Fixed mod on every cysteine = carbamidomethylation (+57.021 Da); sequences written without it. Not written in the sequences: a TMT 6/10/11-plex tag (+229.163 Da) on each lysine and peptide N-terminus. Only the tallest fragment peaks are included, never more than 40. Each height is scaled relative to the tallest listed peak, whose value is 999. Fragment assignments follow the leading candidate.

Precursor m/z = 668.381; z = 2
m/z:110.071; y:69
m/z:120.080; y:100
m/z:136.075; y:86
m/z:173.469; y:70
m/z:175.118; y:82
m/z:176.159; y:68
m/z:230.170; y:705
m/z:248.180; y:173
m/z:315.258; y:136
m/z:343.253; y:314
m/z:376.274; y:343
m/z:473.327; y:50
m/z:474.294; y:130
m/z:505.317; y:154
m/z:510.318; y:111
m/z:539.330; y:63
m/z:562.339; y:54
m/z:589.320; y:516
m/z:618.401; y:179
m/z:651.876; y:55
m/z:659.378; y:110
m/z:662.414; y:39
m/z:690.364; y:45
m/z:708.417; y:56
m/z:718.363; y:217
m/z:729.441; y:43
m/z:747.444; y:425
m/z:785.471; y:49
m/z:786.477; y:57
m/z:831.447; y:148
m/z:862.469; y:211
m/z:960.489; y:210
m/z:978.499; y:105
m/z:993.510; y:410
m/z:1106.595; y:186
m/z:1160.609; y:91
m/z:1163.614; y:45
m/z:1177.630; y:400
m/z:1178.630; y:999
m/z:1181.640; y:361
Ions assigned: 376.274: y1 | 505.317: y2 | 618.401: y3 | 747.444: y4 | 862.469: y5 | 993.510: y6 | 343.253: b1 | 474.294: b2 | 589.320: b3 | 718.363: b4 | 831.447: b5 | 960.489: b6 | 315.258: a1 | 690.364: a4 | 659.378: prec-H2O^2+ | 230.170: whole tag
Candidate sequences:
#1 LMDELEK - 99%
Chemical formula: C53[13C]8H104N10[15N]2O18S; Bond coverage: 6 of 6; Source protein: Protein GET1 (GET1, G0S1H2); Species: Chaetomium thermophilum; Measured neutral mass: 1334.747 Da; Residues the ladder does not order: none

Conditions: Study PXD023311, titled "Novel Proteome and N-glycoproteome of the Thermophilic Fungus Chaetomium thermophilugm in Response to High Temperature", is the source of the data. Biological source: Thermochaetoides thermophila. Experimental condition: strain: CGMCC 3.17990; material: mycelium; medium: CCM medium; time: 3 days growth; temperature: 30, 50 and 55 °C mixed in one TMT set; fraction: 8. Proteolysis: trypsin. The spectra come from Q Exactive Plus, and fragmentation was by HCD.